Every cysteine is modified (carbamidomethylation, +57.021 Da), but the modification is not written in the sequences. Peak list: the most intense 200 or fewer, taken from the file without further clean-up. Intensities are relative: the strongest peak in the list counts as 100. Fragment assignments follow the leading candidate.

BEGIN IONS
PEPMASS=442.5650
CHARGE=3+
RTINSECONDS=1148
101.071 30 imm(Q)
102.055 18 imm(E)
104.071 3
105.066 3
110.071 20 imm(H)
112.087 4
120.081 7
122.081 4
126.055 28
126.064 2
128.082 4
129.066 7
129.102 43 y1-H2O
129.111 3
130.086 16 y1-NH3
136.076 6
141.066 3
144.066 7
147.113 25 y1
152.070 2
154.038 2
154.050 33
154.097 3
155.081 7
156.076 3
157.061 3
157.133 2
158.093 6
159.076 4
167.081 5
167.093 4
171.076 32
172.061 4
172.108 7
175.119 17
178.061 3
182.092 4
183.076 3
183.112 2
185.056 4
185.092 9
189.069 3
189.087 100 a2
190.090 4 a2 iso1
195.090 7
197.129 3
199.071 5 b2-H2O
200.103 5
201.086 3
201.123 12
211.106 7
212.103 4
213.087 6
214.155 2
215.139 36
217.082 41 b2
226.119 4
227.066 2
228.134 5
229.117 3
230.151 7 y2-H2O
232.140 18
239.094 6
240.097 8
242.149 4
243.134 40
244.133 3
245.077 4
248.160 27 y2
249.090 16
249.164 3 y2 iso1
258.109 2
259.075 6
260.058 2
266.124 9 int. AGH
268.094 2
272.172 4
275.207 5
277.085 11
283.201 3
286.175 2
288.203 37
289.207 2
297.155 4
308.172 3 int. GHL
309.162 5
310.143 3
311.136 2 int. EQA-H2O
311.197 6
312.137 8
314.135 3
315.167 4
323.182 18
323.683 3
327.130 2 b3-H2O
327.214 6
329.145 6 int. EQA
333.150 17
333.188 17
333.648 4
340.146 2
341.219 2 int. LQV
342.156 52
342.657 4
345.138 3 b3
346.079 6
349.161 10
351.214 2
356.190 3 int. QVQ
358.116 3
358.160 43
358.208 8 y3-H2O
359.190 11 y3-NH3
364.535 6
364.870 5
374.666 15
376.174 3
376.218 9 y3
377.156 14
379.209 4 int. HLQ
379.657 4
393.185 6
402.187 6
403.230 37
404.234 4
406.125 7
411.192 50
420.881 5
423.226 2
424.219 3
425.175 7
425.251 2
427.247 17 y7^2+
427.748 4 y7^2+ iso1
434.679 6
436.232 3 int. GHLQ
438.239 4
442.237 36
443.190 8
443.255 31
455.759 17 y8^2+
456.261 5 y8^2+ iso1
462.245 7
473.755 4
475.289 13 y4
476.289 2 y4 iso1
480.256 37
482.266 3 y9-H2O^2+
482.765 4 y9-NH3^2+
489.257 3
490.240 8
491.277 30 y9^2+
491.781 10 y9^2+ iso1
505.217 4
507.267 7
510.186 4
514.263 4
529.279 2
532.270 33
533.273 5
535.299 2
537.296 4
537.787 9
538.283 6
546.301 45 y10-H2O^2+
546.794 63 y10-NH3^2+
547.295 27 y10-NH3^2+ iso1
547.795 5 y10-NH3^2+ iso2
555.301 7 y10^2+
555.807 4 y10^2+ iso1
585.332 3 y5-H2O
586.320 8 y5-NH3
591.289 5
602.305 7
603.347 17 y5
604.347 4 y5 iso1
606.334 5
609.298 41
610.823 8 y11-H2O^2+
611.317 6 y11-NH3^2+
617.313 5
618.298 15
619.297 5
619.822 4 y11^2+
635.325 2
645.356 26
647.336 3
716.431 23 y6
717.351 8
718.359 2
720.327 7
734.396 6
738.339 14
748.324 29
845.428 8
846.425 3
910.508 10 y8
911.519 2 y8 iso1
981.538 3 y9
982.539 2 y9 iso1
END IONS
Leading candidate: SEQAGHLQVQTK [0.99]
Formula: C55H92N18O20
Theoretical neutral mass: 1324.6735 Da
Precursor error: -0.3 ppm
Explained intensity: 36%
Bonds covered: 11 of 11
Protein: Uncharacterized protein (AXG93_815s1620, A0A176W0C1)
Residues: 312-323
Another precursor seems to contribute: M[+15.9949]EEFTGR (2+, m/z 443.19): y1 175.119, y2 232.140, b2 277.085, y3 333.188, b3 406.125, y4 480.256, y5 609.298, y6 738.339

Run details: The sample originates from Marchantia polymorpha. Thalli with rhizoids ground, urea/DTT extraction, chloroform-methanol precipitation, trypsin digest; pooled library SCX StageTip fractionation; EASY-nLC 1200 C18 nanoLC, Q Exactive Plus, data-dependent Top15 HCD. The sample: run type: fraction series; material: thallus with rhizoids; pooled conditions: Tak-1, Tak-2, Mpfer-1, Mpmri-1; extract: strong cation exchange fractionation; fraction: SCX fraction 6. The protein sample was treated with trypsin for digestion. The mass spectrometer used was Q Exactive Plus, with HCD as the fragmentation method.